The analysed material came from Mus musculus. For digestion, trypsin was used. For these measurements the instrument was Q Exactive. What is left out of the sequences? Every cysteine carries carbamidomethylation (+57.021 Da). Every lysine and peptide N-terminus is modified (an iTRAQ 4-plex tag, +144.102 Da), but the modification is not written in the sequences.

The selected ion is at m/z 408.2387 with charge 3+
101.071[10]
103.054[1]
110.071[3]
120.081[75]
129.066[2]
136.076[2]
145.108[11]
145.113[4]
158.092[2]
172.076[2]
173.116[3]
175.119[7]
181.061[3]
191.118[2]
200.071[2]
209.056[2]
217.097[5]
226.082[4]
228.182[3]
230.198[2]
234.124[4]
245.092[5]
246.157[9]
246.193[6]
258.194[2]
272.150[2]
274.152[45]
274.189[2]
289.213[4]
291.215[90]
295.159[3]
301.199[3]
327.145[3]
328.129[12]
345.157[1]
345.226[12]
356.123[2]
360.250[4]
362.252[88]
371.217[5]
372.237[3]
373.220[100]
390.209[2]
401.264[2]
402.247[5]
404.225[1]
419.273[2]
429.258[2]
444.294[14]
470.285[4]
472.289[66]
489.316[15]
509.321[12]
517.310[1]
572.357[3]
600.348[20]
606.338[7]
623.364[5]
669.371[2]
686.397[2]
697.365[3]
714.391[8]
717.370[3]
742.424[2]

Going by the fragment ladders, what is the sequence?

The precursor's neutral mass is 1221.694 Da, given m/z 408.2387 and charge 3+.

Take water plus a proton (19.018) as the start and read the y series from the C-terminus:
y1 291.215: +272.197 = K(+144.10)
y2 362.252: +71.037 = A
y3 509.321: +147.069 = F
y4 623.364: +114.043 = N
Difference between MH+ and the last y ion: 599.34 = residues left unassigned

From the N-terminus, the b series, with one proton (1.007) as its origin:
b1 274.152: +273.145 = E with the terminal +144.10
b2 373.220: +99.068 = V
b3 472.289: +99.069 = V
b4 600.348: +128.059 = Q
b5 714.391: +114.043 = N
Last b ion to MH+ minus water: 490.30 = residues left unassigned

The peptide in the match is EVVQNFAK, at 1221.696 Da by calculation.

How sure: 99%
Peak labels:
* 101.071 = immonium Q
* 120.081 = immonium F
* 145.108 = whole tag
* 173.116 = y2-NH3++
* 246.157 = a1
* 274.152 = b1
* 274.189 = y1-NH3
* 291.215 = y1
* 345.226 = a2
* 362.252 = y2
* 373.220 = b2
* 444.294 = a3
* 472.289 = b3
* 509.321 = y3
* 572.357 = a4
* 600.348 = b4
* 606.338 = y4-NH3
* 623.364 = y4
* 686.397 = a5
* 697.365 = b5-NH3
* 714.391 = b5